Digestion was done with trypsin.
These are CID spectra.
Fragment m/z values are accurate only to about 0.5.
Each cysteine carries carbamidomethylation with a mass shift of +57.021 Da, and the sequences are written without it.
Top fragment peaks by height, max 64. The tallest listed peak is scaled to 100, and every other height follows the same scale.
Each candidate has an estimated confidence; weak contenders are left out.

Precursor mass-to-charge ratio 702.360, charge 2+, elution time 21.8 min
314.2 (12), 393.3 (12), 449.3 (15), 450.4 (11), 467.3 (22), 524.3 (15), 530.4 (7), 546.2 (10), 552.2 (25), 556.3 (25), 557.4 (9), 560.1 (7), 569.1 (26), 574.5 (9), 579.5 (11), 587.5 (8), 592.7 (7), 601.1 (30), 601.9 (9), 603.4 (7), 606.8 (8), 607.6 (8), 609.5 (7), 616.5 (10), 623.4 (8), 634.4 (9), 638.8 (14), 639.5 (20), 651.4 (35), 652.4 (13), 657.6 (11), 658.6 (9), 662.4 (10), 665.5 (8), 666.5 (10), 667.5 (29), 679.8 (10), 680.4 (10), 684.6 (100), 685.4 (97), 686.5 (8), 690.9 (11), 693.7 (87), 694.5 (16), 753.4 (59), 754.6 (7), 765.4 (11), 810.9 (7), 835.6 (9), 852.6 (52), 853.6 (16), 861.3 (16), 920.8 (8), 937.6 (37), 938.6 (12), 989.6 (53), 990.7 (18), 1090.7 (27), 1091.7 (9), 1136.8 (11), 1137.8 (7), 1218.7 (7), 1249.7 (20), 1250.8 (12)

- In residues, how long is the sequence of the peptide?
  Its length is 13 residues.

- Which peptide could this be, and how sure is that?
  GQQTHVNGDQALK[Label:13C(6)15N(2)] (very high, 99%)

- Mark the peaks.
  314.2  b(3)+
449.3  y(4)-H2O+
467.3  y(4)+
524.3  a(5)+
552.2  b(5)+
601.1  y(11)-H2O++
634.4  b(6)-NH3+
639.5  y(6)+
651.4  b(6)+
652.4  b(6)+ 13C
693.7  precursor-H2O++
753.4  y(7)+
754.6  y(7)+ 13C
765.4  b(7)+
835.6  y(8)-NH3+
852.6  y(8)+
853.6  y(8)+ 13C
937.6  b(9)+
938.6  b(9)+ 13C
989.6  y(9)+
990.7  y(9)+ 13C
1090.7  y(10)+
1091.7  y(10)+ 13C
1136.8  b(11)+
1137.8  b(11)+ 13C
1218.7  y(11)+
1249.7  b(12)+
1250.8  b(12)+ 13C

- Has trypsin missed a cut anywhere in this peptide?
  None present.